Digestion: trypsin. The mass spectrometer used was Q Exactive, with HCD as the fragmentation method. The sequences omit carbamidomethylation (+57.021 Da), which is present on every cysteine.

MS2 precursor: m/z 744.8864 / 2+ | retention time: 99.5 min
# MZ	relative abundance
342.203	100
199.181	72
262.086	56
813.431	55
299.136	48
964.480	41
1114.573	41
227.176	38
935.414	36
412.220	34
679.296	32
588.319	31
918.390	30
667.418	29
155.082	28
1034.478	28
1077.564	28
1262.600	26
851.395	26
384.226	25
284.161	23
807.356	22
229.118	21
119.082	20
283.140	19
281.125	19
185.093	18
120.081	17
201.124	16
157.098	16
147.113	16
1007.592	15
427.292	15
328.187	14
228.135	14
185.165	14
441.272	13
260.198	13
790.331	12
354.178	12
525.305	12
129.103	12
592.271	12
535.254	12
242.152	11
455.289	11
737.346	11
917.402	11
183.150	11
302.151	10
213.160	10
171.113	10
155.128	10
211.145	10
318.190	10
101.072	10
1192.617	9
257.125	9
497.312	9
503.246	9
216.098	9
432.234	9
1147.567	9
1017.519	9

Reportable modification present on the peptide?
Reportable modification: yes; a heavy SILAC label on K12.

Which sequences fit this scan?
LLDLVQQSCNYK[Label:13C(6)15N(2)]
Match probability: 99%

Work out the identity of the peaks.
101.07 → imm(Q)
155.13 → y1+
199.18 → a2+
227.18 → b2+
318.19 → y2+
328.19 → DLV internal
342.20 → b3+
427.29 → a4+
432.23 → y3+
441.27 → LDLV internal
455.29 → b4+
592.27 → y4+
679.30 → y5+
790.33 → y6-NH3+
807.36 → y6+
917.40 → y7-H2O+
918.39 → y7-NH3+
935.41 → y7+
1034.48 → y8+
1147.57 → y9+
1262.60 → y10+

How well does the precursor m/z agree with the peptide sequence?
The calculated m/z equals 744.8840; accordingly, the error equals +3.3 ppm.